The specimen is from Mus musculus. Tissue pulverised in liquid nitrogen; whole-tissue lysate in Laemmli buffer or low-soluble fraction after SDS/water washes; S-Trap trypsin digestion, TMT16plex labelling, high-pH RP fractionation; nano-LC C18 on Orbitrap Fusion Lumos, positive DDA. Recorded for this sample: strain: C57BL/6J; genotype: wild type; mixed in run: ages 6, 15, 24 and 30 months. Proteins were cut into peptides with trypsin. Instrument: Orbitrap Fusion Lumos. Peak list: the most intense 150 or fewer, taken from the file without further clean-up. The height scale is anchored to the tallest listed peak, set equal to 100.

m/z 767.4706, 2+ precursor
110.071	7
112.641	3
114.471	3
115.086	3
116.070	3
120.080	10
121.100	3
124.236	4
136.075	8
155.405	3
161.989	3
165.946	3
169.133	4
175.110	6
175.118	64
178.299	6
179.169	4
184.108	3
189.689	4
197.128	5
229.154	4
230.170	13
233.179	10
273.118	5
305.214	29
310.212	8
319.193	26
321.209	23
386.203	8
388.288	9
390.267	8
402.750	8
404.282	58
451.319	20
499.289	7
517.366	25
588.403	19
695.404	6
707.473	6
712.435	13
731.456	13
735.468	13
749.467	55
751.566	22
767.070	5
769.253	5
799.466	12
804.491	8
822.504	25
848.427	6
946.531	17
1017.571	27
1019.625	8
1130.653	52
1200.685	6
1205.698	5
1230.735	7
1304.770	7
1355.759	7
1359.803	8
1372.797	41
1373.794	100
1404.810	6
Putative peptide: [TMTpro]-VLAFSPVIIDR
Reliability: 0.99
Competing matches: -
Precursor mass error: +1.0 ppm
Matched intensity: 46%
Bonds covered: 6 of 10
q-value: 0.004
Stretches of unproven order: P6-D10
Marked peaks:
175.118  y1
712.435  y6
799.466  y7
946.531  y8
1017.571  y9
1130.653  y10
404.282  b1
517.366  b2
588.403  b3
735.468  b4
822.504  b5
273.118  y2-17
386.203  y3-17
499.289  y4-17
695.404  y6-17
804.491  b5-18
707.473  a4
169.133  internal-PV-28
197.128  internal-PV
310.212  internal-PVI
120.080  immonium F
305.214  whole tag